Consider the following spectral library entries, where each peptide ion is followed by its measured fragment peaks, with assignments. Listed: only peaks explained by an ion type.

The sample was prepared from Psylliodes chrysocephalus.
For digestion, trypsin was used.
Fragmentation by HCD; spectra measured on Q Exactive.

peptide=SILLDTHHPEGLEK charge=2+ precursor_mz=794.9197
110.072 14 imm(H)
129.102 25 y1-H2O
130.087 18 y1-NH3
147.113 28 y1
173.128 97 a2
201.123 100 b2
258.145 21 y2-H2O
276.156 25 y2
314.207 87 b3
342.204 18 internal LLD
427.291 6 b4
446.262 19 y4
467.228 13 internal LDTH
524.268 16 y9^2
526.251 5 internal PEGLE
542.321 6 b5
581.780 13 y10^2
638.320 31 y11^2
643.359 19 b6
672.357 100 y6
685.870 7 y12-H2O^2
694.863 71 y12^2
721.868 23 b13^2
762.408 14 b7-H2O
780.429 15 b7
785.908 27 parent-H2O^2
786.400 25 parent-NH3^2
791.408 16 y7-H2O
809.410 43 y7
889.492 7 a8
917.479 40 b8
946.483 20 y8
1047.520 26 y9
1162.543 49 y10
1275.636 33 y11
1313.682 13 b12
1388.726 21 y12
Confidence in the match: near certain

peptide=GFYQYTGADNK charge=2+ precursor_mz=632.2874
101.071 7 imm(Q)
120.081 28 imm(F)
129.102 29 y1-H2O
130.086 10 y1-NH3
136.076 100 imm(Y)
147.113 23 y1
177.102 36 a2
205.097 15 b2
261.155 21 y2
292.129 39 internal YQ
368.160 7 b3
376.182 9 y3
447.217 3 y4
504.243 21 y5
605.291 27 y6
750.334 4 y7-H2O
768.353 51 y7
879.378 17 y8-NH3
896.421 12 y8
1059.465 9 y9
Confidence in the match: near certain

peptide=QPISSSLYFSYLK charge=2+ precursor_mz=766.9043
120.081 7 imm(F)
129.102 9 y1-H2O
130.086 10 y1-NH3
136.076 23 imm(Y)
147.113 20 y1
173.128 11 internal IS-CO
183.113 3 internal IS-H2O
201.123 10 internal IS
208.108 26 b2-H2O
209.092 23 b2-NH3
242.186 3 y2-H2O
251.103 4 internal SY
260.197 19 y2
321.192 3 b3-H2O
322.176 8 b3-NH3
339.203 5 b3
364.188 3 internal SLY
380.161 5 internal YFS-H2O
398.172 4 internal YFS
409.208 17 b4-NH3
423.261 11 y3
496.241 2 b5-NH3
510.292 19 y4
657.361 18 y5
695.370 5 b7-H2O
757.898 100 parent-H2O^2
820.425 25 y6
858.435 10 b8-H2O
933.508 11 y7
1005.504 5 b9-H2O
1020.540 24 y8
1092.535 10 b10-H2O
1107.571 22 y9
1176.596 3 y10-H2O
1194.604 32 y10
1255.600 11 b11-H2O
1307.687 14 y11
1368.686 6 b12-H2O
Confidence in the match: near certain

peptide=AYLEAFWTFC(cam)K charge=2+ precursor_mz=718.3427
120.081 27 imm(F)
129.102 17 y1-H2O
130.086 10 y1-NH3
136.076 68 imm(Y)
147.113 20 y1
159.091 13 imm(W)
207.113 97 a2
215.139 30 internal LE-CO
221.128 23 internal TF-CO
235.108 100 b2
243.134 36 internal LE
249.124 12 internal TF
249.158 12 internal YL-CO
277.153 6 internal YL
307.143 34 y2
308.105 6 internal FC(cam)
314.171 15 internal LEA
348.193 21 b3
454.212 29 y3
477.236 9 b4
555.260 31 y4
741.338 28 y5
888.406 28 y6
959.448 44 y7
1070.473 8 y8-H2O
1088.484 40 y8
1201.575 20 y9
Confidence in the match: near certain

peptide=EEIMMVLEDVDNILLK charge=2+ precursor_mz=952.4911
147.113 23 y1
215.139 6 internal EI-CO
217.136 6 internal IM-CO
228.134 16 internal NI
231.097 7 a2
241.082 14 b2-H2O
243.135 14 internal EI
245.131 16 internal IM
259.093 81 b2
260.196 15 y2
263.089 7 internal MM
354.166 39 b3-H2O
358.160 7 internal LED
362.157 7 internal MMV
372.175 81 b3
373.281 22 y3
376.173 7 internal IMM
485.205 39 b4-H2O
486.368 7 y4
503.218 32 b4
600.409 17 y5
616.247 8 b5-H2O
634.260 23 b5
705.330 8 a6
715.434 19 y6
733.325 14 b6
814.507 16 y7
929.528 35 y8
1058.578 58 y9
1171.658 100 y10
1270.728 61 y11
1401.758 43 y12
1532.806 28 y13
Confidence in the match: near certain

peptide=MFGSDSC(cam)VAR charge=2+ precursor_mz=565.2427
104.053 37 imm(M)
120.081 18 imm(F)
175.119 8 y1
177.102 4 internal FG-CO
205.097 7 internal FG
246.156 5 y2
251.121 100 a2
279.116 17 b2
292.128 2 internal FGS
336.137 6 b3
345.223 2 y3
388.672 1 y7-H2O^2
417.180 1 y8-H2O^2
490.717 5 y9-H2O^2
499.718 5 y9^2
505.249 3 y4
592.287 18 y5
707.316 11 y6
776.330 1 y7-H2O
794.350 11 y7
851.367 78 y8
998.436 21 y9
Confidence in the match: near certain